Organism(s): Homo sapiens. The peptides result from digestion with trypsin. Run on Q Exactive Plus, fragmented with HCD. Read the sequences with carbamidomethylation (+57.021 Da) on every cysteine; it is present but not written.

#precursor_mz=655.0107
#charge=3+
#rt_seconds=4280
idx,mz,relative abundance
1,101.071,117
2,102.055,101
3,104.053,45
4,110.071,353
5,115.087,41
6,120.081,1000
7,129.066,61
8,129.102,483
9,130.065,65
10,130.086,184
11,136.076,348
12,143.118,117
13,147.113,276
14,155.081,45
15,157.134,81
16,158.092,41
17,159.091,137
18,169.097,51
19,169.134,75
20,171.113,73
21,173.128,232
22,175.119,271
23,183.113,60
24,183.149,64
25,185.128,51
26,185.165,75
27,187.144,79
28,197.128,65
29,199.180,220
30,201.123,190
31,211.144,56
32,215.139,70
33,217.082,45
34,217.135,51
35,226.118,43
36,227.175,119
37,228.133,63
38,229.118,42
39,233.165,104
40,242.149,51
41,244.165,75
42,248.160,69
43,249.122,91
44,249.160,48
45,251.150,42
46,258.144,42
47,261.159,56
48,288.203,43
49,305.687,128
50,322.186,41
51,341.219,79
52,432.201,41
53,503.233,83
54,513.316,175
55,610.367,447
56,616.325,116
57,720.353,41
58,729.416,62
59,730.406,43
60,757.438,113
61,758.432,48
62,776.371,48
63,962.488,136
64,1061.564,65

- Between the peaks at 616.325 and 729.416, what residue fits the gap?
  The distance between the peaks is 113.091, which fits the residue mass of leucine or isoleucine (L/I), 113.084.

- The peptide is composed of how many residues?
  Residue count: 17.

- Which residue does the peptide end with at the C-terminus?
  Arginine, written R.

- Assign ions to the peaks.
  - 175.119: y1 +R
- 288.203: y2 +L
- 513.316: y4 +PQ
- 610.367: y5 +P
- 305.687: y5²⁺
- 757.438: y6 +F
- 432.201: b3 +FFH
- 616.325: b5 +AI
- 729.416: b6 +I
- 158.092: y1-NH3
- 322.186: internal-HAI
- 101.071: imm. Q
- 102.055: imm. E
- 110.071: imm. H
- 120.081: imm. F

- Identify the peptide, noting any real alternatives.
  1. FFHAIISSSSEFPPQLR (confidence 99%)